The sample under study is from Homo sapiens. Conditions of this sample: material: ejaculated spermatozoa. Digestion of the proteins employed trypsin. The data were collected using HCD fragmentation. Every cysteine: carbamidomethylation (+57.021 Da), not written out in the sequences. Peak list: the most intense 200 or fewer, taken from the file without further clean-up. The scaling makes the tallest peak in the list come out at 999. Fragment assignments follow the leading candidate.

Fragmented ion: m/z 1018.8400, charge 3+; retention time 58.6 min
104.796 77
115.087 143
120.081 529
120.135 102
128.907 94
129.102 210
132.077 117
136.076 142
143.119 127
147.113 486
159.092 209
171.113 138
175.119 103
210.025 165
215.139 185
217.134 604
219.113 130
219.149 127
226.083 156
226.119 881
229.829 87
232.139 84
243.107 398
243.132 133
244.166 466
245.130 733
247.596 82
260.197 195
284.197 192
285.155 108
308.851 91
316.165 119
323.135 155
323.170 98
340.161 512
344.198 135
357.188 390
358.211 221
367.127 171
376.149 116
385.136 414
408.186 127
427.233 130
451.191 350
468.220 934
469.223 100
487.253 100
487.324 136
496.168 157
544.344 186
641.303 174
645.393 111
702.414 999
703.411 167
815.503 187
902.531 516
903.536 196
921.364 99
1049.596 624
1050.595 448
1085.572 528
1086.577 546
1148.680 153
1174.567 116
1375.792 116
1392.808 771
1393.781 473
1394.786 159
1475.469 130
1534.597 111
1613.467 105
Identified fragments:
y1: 147.113
y2: 260.197
y4: 487.324
y4++: 244.166
y5: 544.344
y6: 645.393
y7: 702.414
y8: 815.503
y9: 902.531
y10: 1049.596
y11: 1148.680
y13: 1392.808
b2: 243.132
y1-H2O: 129.102
a2: 215.139
internal GQV: 285.155
internal PQN: 340.161
internal PFV: 344.198
internal PQNQ: 468.220
Imm-F: 120.081
internal PQNQ 13C: 469.223
y7 13C: 703.411
y9 13C: 903.536
y10 13C: 1050.595
ID: LEDGTEFDSSLPQNQPFVFSLGTGQVIK via the M+1 peak
Confidence: low
Lower-ranked matches: LEDGTEFDSSLPQN[+0.9840]QPFVFSLGTGQVIK (very low); LEDGTEFDSSLPQ[+0.9840]NQPFVFSLGTGQVIK (very low); LEDGTEFDSSLPQNQ[+0.9840]PFVFSLGTGQVIK (very low)
Protein: Peptidyl-prolyl cis-trans isomerase FKBP2 (FKBP2, P26885)
Residues: 60-87
Taxon: Homo sapiens
Precursor neutral mass: 3053.498 Da (M+1 peak)